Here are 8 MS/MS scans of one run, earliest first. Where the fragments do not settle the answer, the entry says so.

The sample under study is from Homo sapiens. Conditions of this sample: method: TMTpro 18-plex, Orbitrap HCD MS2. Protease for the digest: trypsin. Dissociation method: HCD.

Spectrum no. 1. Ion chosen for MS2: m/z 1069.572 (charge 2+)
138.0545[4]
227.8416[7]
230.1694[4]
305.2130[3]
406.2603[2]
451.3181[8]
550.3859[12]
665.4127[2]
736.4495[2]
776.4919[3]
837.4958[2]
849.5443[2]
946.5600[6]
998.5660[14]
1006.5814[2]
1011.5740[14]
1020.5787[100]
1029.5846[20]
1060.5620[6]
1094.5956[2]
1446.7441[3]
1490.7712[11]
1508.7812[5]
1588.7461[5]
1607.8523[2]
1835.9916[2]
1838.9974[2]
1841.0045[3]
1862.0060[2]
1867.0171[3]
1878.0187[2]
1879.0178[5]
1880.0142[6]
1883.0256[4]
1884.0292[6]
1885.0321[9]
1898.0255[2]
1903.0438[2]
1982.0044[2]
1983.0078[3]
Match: (tmtpro)-TLTRTS(ph)QETADVK(tmtpro)
Match confidence: likely
Runners-up: (tmtpro)-TLTRT(ph)SQETADVK(tmtpro), unlikely
Too few site-determining ions to place the modification firmly.
Taxon: Homo sapiens
Peak annotations (top candidate):
138.0545[4] = unknown
227.8416[7] = unknown
230.1694[4] = unknown
305.2130[3] = tag ion
406.2603[2] = b1
451.3181[8] = y1
550.3859[12] = y2
665.4127[2] = y3
736.4495[2] = y4
776.4919[3] = b4
837.4958[2] = y5
849.5443[2] = unknown
946.5600[6] = b6-H3PO4
998.5660[14] = unknown
1006.5814[2] = unknown
1011.5740[14] = unknown
1020.5787[100] = precursor-H3PO4(2+)
1029.5846[20] = unknown
1060.5620[6] = precursor-H2O(2+)
1094.5956[2] = y7
1446.7441[3] = unknown
1490.7712[11] = b11-H3PO4
1508.7812[5] = unknown
1588.7461[5] = b11
1607.8523[2] = unknown
1835.9916[2] = unknown
1838.9974[2] = unknown
1841.0045[3] = unknown
1862.0060[2] = unknown
1867.0171[3] = unknown
1878.0187[2] = unknown
1879.0178[5] = unknown
1880.0142[6] = unknown
1883.0256[4] = unknown
1884.0292[6] = unknown
1885.0321[9] = unknown
1898.0255[2] = unknown
1903.0438[2] = unknown
1982.0044[2] = unknown
1983.0078[3] = unknown

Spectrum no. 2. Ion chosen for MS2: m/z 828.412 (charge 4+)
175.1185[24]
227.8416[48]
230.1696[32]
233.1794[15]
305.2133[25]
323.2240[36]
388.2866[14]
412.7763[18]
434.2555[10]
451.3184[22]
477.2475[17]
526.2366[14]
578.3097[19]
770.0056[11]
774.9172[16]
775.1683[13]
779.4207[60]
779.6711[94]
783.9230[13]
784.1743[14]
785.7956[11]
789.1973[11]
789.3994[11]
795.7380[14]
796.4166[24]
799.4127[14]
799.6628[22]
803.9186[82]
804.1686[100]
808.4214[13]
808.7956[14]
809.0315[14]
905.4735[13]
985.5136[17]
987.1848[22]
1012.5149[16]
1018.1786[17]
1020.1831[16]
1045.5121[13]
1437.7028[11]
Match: (tmtpro)-SK(tmtpro)PS(ph)S(ph)SEEDEGPGDK(tmtpro)QEK(tmtpro)
Match confidence: unlikely
Runners-up: (tmtpro)-SK(tmtpro)PS(ph)SS(ph)EEDEGPGDK(tmtpro)QEK(tmtpro), unlikely; (tmtpro)-SK(tmtpro)PSS(ph)S(ph)EEDEGPGDK(tmtpro)QEK(tmtpro), unlikely
Too few site-determining ions to place the modification firmly.
Peak annotations (top candidate):
175.1185[24] = unknown
227.8416[48] = unknown
230.1696[32] = unknown
233.1794[15] = unknown
305.2133[25] = tag ion
323.2240[36] = unknown
388.2866[14] = unknown
412.7763[18] = b2(2+)
434.2555[10] = unknown
451.3184[22] = y1
477.2475[17] = unknown
526.2366[14] = unknown
578.3097[19] = unknown
770.0056[11] = unknown
774.9172[16] = unknown
775.1683[13] = unknown
779.4207[60] = unknown
779.6711[94] = unknown
783.9230[13] = unknown
784.1743[14] = unknown
785.7956[11] = unknown
789.1973[11] = unknown
789.3994[11] = unknown
795.7380[14] = unknown
796.4166[24] = unknown
799.4127[14] = unknown
799.6628[22] = unknown
803.9186[82] = precursor-H3PO4(4+)
804.1686[100] = precursor-H3PO4(4+)+i
808.4214[13] = unknown
808.7956[14] = unknown
809.0315[14] = unknown
905.4735[13] = unknown
985.5136[17] = unknown
987.1848[22] = unknown
1012.5149[16] = unknown
1018.1786[17] = unknown
1020.1831[16] = unknown
1045.5121[13] = unknown
1437.7028[11] = unknown

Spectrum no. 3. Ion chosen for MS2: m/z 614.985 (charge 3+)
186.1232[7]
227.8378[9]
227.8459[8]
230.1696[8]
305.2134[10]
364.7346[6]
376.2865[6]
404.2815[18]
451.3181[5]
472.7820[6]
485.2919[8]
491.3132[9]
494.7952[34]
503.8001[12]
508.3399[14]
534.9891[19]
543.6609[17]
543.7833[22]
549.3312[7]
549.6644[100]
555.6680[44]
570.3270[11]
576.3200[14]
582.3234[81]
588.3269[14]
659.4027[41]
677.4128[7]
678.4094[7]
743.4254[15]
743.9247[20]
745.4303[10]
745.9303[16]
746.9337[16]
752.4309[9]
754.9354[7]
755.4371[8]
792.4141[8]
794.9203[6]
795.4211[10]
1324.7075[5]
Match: (tmtpro)-VSVS(ph)PGRTS(ph)GK(tmtpro)
Match confidence: likely
Runners-up: (tmtpro)-VSVS(ph)PGRT(ph)SGK(tmtpro), unlikely
Too few site-determining ions to place the modification firmly.
Taxon: Homo sapiens
Peak annotations (top candidate):
186.1232[7] = unknown
227.8378[9] = unknown
227.8459[8] = unknown
230.1696[8] = unknown
305.2134[10] = tag ion
364.7346[6] = unknown
376.2865[6] = a1
404.2815[18] = b1
451.3181[5] = y1
472.7820[6] = unknown
485.2919[8] = b7-H3PO4(2+)
491.3132[9] = b2
494.7952[34] = y7-H3PO4(2+)
503.8001[12] = unknown
508.3399[14] = y2
534.9891[19] = unknown
543.6609[17] = unknown
543.7833[22] = y7(2+)
549.3312[7] = unknown
549.6644[100] = unknown
555.6680[44] = unknown
570.3270[11] = unknown
576.3200[14] = unknown
582.3234[81] = precursor-H3PO4(3+)
588.3269[14] = unknown
659.4027[41] = b4-H3PO4
677.4128[7] = unknown
678.4094[7] = y4-H3PO4
743.4254[15] = unknown
743.9247[20] = unknown
745.4303[10] = unknown
745.9303[16] = unknown
746.9337[16] = unknown
752.4309[9] = unknown
754.9354[7] = unknown
755.4371[8] = unknown
792.4141[8] = unknown
794.9203[6] = unknown
795.4211[10] = unknown
1324.7075[5] = unknown

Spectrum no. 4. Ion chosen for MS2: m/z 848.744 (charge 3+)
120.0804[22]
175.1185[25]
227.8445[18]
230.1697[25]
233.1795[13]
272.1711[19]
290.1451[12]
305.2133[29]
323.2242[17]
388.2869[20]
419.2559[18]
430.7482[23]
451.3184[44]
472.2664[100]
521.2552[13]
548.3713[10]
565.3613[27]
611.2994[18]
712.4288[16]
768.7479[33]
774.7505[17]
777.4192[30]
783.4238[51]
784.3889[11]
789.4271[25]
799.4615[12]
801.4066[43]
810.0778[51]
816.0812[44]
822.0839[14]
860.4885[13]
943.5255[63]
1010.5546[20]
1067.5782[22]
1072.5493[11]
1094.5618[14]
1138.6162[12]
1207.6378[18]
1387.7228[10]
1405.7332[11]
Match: (tmtpro)-NIGRDT(ph)PT(ph)SAGPNSFNK(tmtpro)
Match confidence: likely
Runners-up: (tmtpro)-NIGRDT(ph)PTS(ph)AGPNSFNK(tmtpro), unlikely
Too few site-determining ions to place the modification firmly.
Taxon: Homo sapiens
Peak annotations (top candidate):
120.0804[22] = F immonium
175.1185[25] = unknown
227.8445[18] = unknown
230.1697[25] = unknown
233.1795[13] = unknown
272.1711[19] = unknown
290.1451[12] = unknown
305.2133[29] = tag ion
323.2242[17] = unknown
388.2869[20] = unknown
419.2559[18] = b1
430.7482[23] = b5(2+)
451.3184[44] = y1
472.2664[100] = b6-H3PO4(2+)
521.2552[13] = b6(2+)
548.3713[10] = unknown
565.3613[27] = y2
611.2994[18] = b8-H3PO4(2+)
712.4288[16] = y3
768.7479[33] = unknown
774.7505[17] = unknown
777.4192[30] = unknown
783.4238[51] = unknown
784.3889[11] = unknown
789.4271[25] = unknown
799.4615[12] = y4
801.4066[43] = unknown
810.0778[51] = unknown
816.0812[44] = precursor-H3PO4(3+)
822.0839[14] = unknown
860.4885[13] = b5
943.5255[63] = b6-H3PO4
1010.5546[20] = y6
1067.5782[22] = y7
1072.5493[11] = unknown
1094.5618[14] = unknown
1138.6162[12] = y8
1207.6378[18] = y9-H2O
1387.7228[10] = unknown
1405.7332[11] = y11-H3PO4

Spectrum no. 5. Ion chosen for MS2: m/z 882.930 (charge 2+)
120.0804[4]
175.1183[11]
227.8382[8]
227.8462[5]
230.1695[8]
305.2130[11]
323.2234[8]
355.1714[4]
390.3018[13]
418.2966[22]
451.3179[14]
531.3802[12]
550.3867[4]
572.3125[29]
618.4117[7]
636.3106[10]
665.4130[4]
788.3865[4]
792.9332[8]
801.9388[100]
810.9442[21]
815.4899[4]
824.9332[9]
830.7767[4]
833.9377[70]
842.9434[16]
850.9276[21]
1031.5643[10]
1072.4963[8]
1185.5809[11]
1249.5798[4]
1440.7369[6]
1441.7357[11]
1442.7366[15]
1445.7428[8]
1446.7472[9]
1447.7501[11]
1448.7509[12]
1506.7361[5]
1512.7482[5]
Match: (tmtpro)-ILSQS(ph)TDSLNM(ox)R
Match confidence: probable
Runners-up: (tmtpro)-ILSQST(ph)DSLNM(ox)R, unlikely
Too few site-determining ions to place the modification firmly.
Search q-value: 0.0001
Taxon: Homo sapiens
Peak annotations (top candidate):
120.0804[4] = unknown
175.1183[11] = y1
227.8382[8] = unknown
227.8462[5] = unknown
230.1695[8] = unknown
305.2130[11] = tag ion
323.2234[8] = unknown
355.1714[4] = unknown
390.3018[13] = a1
418.2966[22] = b1
451.3179[14] = unknown
531.3802[12] = b2
550.3867[4] = unknown
572.3125[29] = y5-CH4SO
618.4117[7] = b3
636.3106[10] = y5
665.4130[4] = unknown
788.3865[4] = y7-CH4SO
792.9332[8] = unknown
801.9388[100] = unknown
810.9442[21] = unknown
815.4899[4] = b5-H3PO4
824.9332[9] = unknown
830.7767[4] = unknown
833.9377[70] = precursor-H3PO4(2+)
842.9434[16] = unknown
850.9276[21] = precursor-CH4SO(2+)
1031.5643[10] = b7-H3PO4
1072.4963[8] = unknown
1185.5809[11] = unknown
1249.5798[4] = y11-H3PO4
1440.7369[6] = unknown
1441.7357[11] = unknown
1442.7366[15] = unknown
1445.7428[8] = unknown
1446.7472[9] = unknown
1447.7501[11] = unknown
1448.7509[12] = unknown
1506.7361[5] = unknown
1512.7482[5] = unknown

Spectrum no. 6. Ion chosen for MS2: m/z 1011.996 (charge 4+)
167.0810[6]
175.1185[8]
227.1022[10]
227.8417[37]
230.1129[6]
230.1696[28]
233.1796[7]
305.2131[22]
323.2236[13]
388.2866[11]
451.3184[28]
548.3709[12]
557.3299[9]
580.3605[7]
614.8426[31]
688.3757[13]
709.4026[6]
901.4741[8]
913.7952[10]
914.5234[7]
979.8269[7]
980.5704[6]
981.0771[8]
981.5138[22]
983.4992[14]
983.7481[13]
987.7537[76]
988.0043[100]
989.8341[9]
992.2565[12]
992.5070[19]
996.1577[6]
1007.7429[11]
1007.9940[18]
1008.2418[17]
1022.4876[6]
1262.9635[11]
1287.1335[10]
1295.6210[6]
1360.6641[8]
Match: (tmtpro)-GFGK(tmtpro)DDFPGGVDNQELNRNS(ph)LDGSQEEK(tmtpro)
Match confidence: probable
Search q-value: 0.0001
Taxon: Homo sapiens
Peak annotations:
167.0810[6] = unknown
175.1185[8] = unknown
227.1022[10] = unknown
227.8417[37] = unknown
230.1129[6] = unknown
230.1696[28] = unknown
233.1796[7] = unknown
305.2131[22] = tag ion
323.2236[13] = unknown
388.2866[11] = unknown
451.3184[28] = y1
548.3709[12] = unknown
557.3299[9] = b5(2+)
580.3605[7] = y2
614.8426[31] = b6(2+)
688.3757[13] = b7(2+)
709.4026[6] = y3
901.4741[8] = unknown
913.7952[10] = unknown
914.5234[7] = unknown
979.8269[7] = unknown
980.5704[6] = unknown
981.0771[8] = unknown
981.5138[22] = y6
983.4992[14] = unknown
983.7481[13] = unknown
987.7537[76] = unknown
988.0043[100] = unknown
989.8341[9] = unknown
992.2565[12] = unknown
992.5070[19] = unknown
996.1577[6] = unknown
1007.7429[11] = precursor-NH3(4+)
1007.9940[18] = precursor-NH3(4+)+i
1008.2418[17] = precursor-NH3(4+)+2i
1022.4876[6] = unknown
1262.9635[11] = unknown
1287.1335[10] = unknown
1295.6210[6] = unknown
1360.6641[8] = unknown

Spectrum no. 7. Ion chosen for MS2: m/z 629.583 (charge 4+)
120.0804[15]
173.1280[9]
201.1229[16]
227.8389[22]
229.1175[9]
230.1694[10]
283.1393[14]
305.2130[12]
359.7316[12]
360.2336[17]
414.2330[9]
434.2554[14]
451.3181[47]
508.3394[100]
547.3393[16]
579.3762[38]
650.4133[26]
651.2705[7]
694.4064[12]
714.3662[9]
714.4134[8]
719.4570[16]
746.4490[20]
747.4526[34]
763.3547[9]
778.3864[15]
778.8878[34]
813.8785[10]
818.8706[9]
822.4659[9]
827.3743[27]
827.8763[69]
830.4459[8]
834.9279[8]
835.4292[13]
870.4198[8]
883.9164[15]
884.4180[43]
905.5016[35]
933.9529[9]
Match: (tmtpro)-ELFQT(ph)PGHTEELVAAGK(tmtpro)
Match confidence: probable
Runners-up: (tmtpro)-ELFQTPGHT(ph)EELVAAGK(tmtpro), unlikely
Too few site-determining ions to place the modification firmly.
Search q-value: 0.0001
Taxon: Homo sapiens
Peak annotations (top candidate):
120.0804[15] = F immonium
173.1280[9] = unknown
201.1229[16] = unknown
227.8389[22] = unknown
229.1175[9] = unknown
230.1694[10] = unknown
283.1393[14] = unknown
305.2130[12] = tag ion
359.7316[12] = unknown
360.2336[17] = unknown
414.2330[9] = unknown
434.2554[14] = b1
451.3181[47] = y1
508.3394[100] = y2
547.3393[16] = b2
579.3762[38] = y3
650.4133[26] = y4
651.2705[7] = internal PGHTEE
694.4064[12] = b3
714.3662[9] = unknown
714.4134[8] = unknown
719.4570[16] = unknown
746.4490[20] = unknown
747.4526[34] = unknown
763.3547[9] = unknown
778.3864[15] = b11-H3PO4(2+)
778.8878[34] = unknown
813.8785[10] = unknown
818.8706[9] = unknown
822.4659[9] = b4
827.3743[27] = b11(2+)
827.8763[69] = unknown
830.4459[8] = unknown
834.9279[8] = b12-H3PO4(2+)
835.4292[13] = b12-H3PO4(2+)+i
870.4198[8] = unknown
883.9164[15] = b12(2+)
884.4180[43] = unknown
905.5016[35] = b5-H3PO4
933.9529[9] = unknown

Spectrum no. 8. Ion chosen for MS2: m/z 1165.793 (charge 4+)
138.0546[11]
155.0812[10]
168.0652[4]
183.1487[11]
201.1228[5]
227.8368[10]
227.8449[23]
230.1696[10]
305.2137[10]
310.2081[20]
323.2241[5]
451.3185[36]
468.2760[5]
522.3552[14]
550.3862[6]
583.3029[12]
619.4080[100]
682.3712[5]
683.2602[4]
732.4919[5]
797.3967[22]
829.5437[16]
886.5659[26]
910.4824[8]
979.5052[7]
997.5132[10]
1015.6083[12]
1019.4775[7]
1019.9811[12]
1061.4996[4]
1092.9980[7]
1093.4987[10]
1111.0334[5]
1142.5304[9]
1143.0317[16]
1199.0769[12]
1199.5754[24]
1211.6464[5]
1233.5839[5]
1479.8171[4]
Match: (tmtpro)-YDVDLSLTTQDTEHDM(ox)VIS(ph)TS(ph)PSGGSEADIEGPLPAK(tmtpro)
Match confidence: unlikely
Runners-up: (tmtpro)-YDVDLSLTTQDTEHDM(ox)VISTS(ph)PSGGS(ph)EADIEGPLPAK(tmtpro), unlikely; (tmtpro)-YDVDLSLTTQDTEHDM(ox)VISTS(ph)PS(ph)GGSEADIEGPLPAK(tmtpro), unlikely; (tmtpro)-YDVDLSLTTQDTEHDM(ox)VIST(ph)S(ph)PSGGSEADIEGPLPAK(tmtpro), unlikely
Too few site-determining ions to place the modification firmly.
Peak annotations (top candidate):
138.0546[11] = unknown
155.0812[10] = internal GP
168.0652[4] = unknown
183.1487[11] = unknown
201.1228[5] = internal LS
227.8368[10] = unknown
227.8449[23] = unknown
230.1696[10] = unknown
305.2137[10] = tag ion
310.2081[20] = y3(2+)
323.2241[5] = unknown
451.3185[36] = y1
468.2760[5] = b1
522.3552[14] = y2
550.3862[6] = unknown
583.3029[12] = b2
619.4080[100] = y3
682.3712[5] = b3
683.2602[4] = unknown
732.4919[5] = y4
797.3967[22] = b4
829.5437[16] = y5
886.5659[26] = y6
910.4824[8] = b5
979.5052[7] = b6-H2O
997.5132[10] = b6
1015.6083[12] = y7
1019.4775[7] = b15(2+)
1019.9811[12] = b15(2+)+i
1061.4996[4] = unknown
1092.9980[7] = b16(2+)
1093.4987[10] = b16(2+)+i
1111.0334[5] = unknown
1142.5304[9] = b17(2+)
1143.0317[16] = b17(2+)+i
1199.0769[12] = b18(2+)
1199.5754[24] = b18(2+)+i
1211.6464[5] = b8
1233.5839[5] = b19-H3PO4(2+)
1479.8171[4] = unknown